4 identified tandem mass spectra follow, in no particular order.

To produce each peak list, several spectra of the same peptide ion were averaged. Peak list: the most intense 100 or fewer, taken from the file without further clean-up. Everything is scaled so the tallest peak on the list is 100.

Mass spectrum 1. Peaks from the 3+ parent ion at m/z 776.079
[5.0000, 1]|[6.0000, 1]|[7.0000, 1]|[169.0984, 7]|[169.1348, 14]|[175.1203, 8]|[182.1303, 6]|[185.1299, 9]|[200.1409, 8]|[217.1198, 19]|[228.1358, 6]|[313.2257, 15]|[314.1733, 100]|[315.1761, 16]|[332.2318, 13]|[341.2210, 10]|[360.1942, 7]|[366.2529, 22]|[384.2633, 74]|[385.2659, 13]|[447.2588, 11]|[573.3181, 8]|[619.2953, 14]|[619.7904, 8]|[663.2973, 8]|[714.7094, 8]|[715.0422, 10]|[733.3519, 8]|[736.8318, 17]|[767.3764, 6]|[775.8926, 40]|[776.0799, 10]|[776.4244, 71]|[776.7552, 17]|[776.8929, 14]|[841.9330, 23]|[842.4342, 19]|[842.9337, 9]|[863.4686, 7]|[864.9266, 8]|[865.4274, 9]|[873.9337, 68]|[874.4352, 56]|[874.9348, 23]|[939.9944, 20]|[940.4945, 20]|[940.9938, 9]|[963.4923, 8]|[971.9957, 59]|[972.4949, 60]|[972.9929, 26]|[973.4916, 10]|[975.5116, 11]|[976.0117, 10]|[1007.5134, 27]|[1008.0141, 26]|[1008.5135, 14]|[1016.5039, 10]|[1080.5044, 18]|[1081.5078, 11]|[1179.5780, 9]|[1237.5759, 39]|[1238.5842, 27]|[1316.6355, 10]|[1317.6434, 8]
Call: ALKAPVPVYAHVSM[+15.9949]INGDDGKK
ID confidence: 99%
Assigned peaks: 169.0984 int AP | 185.1299 b(2) | 200.1409 int KA | 228.1358 int IN | 313.2257 b(3) | 332.2318 y(3) | 360.1942 int PVY | 366.2529 b(4)-H2O | 384.2633 b(4) | 385.2659 b(4) 13C | 447.2588 y(4) | 714.7094 y(20)+++ | 715.0422 y(20)+++ 13C | 733.3519 y(7) | 776.0799 parent+++ | 841.9330 y(16)-CH4SO++ | 842.4342 y(16)-CH4SO++ 13C | 842.9337 y(16)-CH4SO++ 13C2 | 864.9266 y(16)-H2O++ | 865.4274 y(16)-H2O++ 13C | 873.9337 y(16)++ | 874.4352 y(16)++ 13C | 874.9348 y(16)++ 13C2 | 939.9944 y(18)-CH4SO++ | 940.4945 y(18)-CH4SO++ 13C | 940.9938 y(18)-CH4SO++ 13C2 | 971.9957 y(18)++ | 972.4949 y(18)++ 13C | 972.9929 y(18)++ 13C2 | 973.4916 y(18)++ 13C3 | 975.5116 y(19)-CH4SO++ | 976.0117 y(19)-CH4SO++ 13C | 1007.5134 y(19)++ | 1008.0141 y(19)++ 13C | 1008.5135 y(19)++ 13C2 | 1016.5039 y(10)-CH4SO | 1080.5044 y(10) | 1081.5078 y(10) 13C | 1179.5780 y(11) | 1316.6355 y(12) | 1317.6434 y(12) 13C

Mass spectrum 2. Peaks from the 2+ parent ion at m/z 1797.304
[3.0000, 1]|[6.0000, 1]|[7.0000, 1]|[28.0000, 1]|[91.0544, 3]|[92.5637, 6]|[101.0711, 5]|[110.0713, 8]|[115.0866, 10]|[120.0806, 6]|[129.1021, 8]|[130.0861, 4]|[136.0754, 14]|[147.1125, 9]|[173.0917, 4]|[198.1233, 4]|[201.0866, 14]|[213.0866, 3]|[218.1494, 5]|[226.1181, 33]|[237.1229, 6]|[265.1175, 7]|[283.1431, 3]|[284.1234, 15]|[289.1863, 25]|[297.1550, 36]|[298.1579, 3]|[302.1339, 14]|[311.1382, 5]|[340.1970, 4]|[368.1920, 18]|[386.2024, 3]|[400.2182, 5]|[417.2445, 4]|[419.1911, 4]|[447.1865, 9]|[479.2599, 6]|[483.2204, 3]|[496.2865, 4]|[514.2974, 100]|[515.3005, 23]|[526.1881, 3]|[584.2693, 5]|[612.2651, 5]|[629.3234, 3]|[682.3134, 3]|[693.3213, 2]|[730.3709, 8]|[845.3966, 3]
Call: AETYFVALDDTGHVINSGYQTCAEYDTDPQAAK
ID confidence: 90%
Assigned peaks: 101.0711 imm(Q) | 110.0713 imm(H) | 120.0806 imm(F) | 129.1021 y(1)-H2O | 130.0861 y(1)-NH3 | 136.0754 imm(Y) | 147.1125 y(1) | 173.0917 a(2) | 198.1233 int PQ-CO | 201.0866 b(2) | 213.0866 int DP | 218.1494 y(2) | 226.1181 int PQ | 237.1229 int TY-CO | 265.1175 int TY | 283.1431 int YF-CO | 284.1234 b(3)-H2O | 289.1863 y(3) | 297.1550 int PQA | 298.1579 int PQA 13C | 302.1339 b(3) | 311.1382 int YF | 368.1920 int PQAA | 400.2182 y(4)-NH3 | 417.2445 y(4) | 447.1865 b(4)-H2O | 514.2974 y(5) | 515.3005 y(5) 13C | 584.2693 a(5) | 612.2651 b(5) | 629.3234 y(6) | 693.3213 b(6)-H2O | 730.3709 y(7) | 845.3966 y(8)

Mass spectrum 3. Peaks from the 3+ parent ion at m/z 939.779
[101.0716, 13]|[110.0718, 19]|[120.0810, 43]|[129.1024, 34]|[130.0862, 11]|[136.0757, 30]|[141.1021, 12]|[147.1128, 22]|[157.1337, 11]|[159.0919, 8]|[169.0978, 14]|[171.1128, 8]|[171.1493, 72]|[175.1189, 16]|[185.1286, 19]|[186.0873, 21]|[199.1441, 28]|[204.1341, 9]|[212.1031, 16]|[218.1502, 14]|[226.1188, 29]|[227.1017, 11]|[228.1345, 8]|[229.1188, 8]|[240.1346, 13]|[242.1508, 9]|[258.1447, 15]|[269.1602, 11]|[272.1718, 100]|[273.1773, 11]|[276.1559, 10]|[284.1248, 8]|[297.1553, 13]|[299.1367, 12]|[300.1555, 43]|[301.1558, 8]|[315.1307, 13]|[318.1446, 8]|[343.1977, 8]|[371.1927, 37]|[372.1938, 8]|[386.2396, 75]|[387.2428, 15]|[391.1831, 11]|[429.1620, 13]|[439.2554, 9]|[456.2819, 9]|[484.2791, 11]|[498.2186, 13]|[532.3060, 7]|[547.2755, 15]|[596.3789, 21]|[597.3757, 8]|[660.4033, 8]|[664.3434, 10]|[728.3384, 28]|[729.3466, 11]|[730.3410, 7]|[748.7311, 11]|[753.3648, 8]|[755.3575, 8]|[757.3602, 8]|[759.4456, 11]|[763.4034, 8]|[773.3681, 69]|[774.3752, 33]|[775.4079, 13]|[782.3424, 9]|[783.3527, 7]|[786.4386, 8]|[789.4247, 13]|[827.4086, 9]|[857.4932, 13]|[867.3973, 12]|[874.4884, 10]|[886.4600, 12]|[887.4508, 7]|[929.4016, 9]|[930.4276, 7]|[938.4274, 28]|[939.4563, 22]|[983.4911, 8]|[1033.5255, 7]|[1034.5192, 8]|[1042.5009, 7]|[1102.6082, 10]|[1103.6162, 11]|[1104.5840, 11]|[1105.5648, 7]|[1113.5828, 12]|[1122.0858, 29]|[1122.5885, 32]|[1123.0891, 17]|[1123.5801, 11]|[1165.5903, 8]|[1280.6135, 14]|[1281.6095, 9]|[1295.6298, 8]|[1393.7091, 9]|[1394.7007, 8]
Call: AGIEAAN[+0.9840]FPFC[+57.0215]TIEPNTGVVPM[+15.9949]PDPR
ID confidence: 85%
Not ruled out: AGIEAANFPFC[+57.0215]TIEPN[+0.9840]TGVVPM[+15.9949]PDPR (confidence 5%)
Assigned peaks (first sequence): 101.0716 a(2) | 120.0810 imm(F) | 175.1189 y(1) | 242.1508 b(3) | 272.1718 y(2) | 273.1773 y(2) 13C | 343.1977 a(4) | 371.1927 b(4) | 372.1938 b(4) 13C | 664.3434 y(6)-CH4SO | 728.3384 y(6) | 729.3466 y(6) 13C | 730.3410 y(6) 13C2 | 763.4034 y(7)-CH4SO | 827.4086 y(7) | 983.4911 y(9) | 1295.6298 y(12)

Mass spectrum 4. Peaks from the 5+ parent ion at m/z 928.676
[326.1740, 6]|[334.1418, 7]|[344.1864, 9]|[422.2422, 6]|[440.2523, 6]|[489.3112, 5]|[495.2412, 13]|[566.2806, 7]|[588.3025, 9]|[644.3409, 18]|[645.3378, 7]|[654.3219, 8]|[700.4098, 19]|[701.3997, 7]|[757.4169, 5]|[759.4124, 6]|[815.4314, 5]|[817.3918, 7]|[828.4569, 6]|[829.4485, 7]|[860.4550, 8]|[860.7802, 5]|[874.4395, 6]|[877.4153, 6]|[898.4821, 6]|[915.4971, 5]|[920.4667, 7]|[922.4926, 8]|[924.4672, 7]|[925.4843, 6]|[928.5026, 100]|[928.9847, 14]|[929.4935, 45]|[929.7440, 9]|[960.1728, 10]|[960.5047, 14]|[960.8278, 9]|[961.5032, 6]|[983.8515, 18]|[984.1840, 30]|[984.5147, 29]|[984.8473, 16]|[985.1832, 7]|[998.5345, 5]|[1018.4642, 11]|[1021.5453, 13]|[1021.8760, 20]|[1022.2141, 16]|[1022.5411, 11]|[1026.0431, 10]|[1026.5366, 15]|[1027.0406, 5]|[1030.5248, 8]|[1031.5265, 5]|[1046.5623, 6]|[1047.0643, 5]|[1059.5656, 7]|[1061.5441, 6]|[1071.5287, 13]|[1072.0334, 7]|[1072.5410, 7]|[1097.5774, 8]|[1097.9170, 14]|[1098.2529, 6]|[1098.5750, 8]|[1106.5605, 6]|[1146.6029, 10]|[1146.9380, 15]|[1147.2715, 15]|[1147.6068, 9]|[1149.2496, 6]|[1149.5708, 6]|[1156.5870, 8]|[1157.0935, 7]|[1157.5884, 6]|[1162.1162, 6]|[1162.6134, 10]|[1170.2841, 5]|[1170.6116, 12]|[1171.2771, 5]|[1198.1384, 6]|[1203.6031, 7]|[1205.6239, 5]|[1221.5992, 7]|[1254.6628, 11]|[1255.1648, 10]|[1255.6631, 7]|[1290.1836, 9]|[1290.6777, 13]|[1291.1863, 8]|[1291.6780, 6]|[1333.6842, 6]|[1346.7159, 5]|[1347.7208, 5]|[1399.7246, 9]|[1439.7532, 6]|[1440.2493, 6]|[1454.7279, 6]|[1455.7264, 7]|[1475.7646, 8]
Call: AAPGSQAAYSNLAFDLLADALANASGKPYTQLFEEQITRPLGMK
ID confidence: 90%
Assigned peaks: 334.1418 int AFD | 654.3219 b(8) | 817.3918 b(9) | 860.4550 y(23)+++ | 860.7802 y(23)+++ 13C | 960.1728 y(26)+++ | 960.5047 y(26)+++ 13C | 960.8278 y(26)+++ 13C2 | 983.8515 y(27)+++ | 984.1840 y(27)+++ 13C | 984.5147 y(27)+++ 13C2 | 984.8473 y(27)+++ 13C3 | 1018.4642 b(11) | 1021.5453 y(28)+++ | 1021.8760 y(28)+++ 13C | 1022.2141 y(28)+++ 13C2 | 1022.5411 y(28)+++ 13C3 | 1026.0431 y(17)++ | 1026.5366 y(17)++ 13C | 1027.0406 y(17)++ 13C2 | 1097.5774 y(30)+++ | 1097.9170 y(30)+++ 13C | 1098.2529 y(30)+++ 13C2 | 1098.5750 y(30)+++ 13C3 | 1146.6029 y(31)+++ | 1146.9380 y(31)+++ 13C | 1147.2715 y(31)+++ 13C2 | 1147.6068 y(31)+++ 13C3 | 1162.1162 y(20)++ | 1162.6134 y(20)++ 13C | 1170.2841 y(32)+++ | 1170.6116 y(32)+++ 13C | 1254.6628 y(22)++ | 1255.1648 y(22)++ 13C | 1255.6631 y(22)++ 13C2 | 1290.1836 y(23)++ | 1290.6777 y(23)++ 13C | 1291.1863 y(23)++ 13C2 | 1291.6780 y(23)++ 13C3 | 1346.7159 y(24)++ | 1439.7532 y(26)++ | 1440.2493 y(26)++ 13C | 1475.7646 b(30)++

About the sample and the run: The sample derives from Escherichia coli. The data were collected using HCD fragmentation.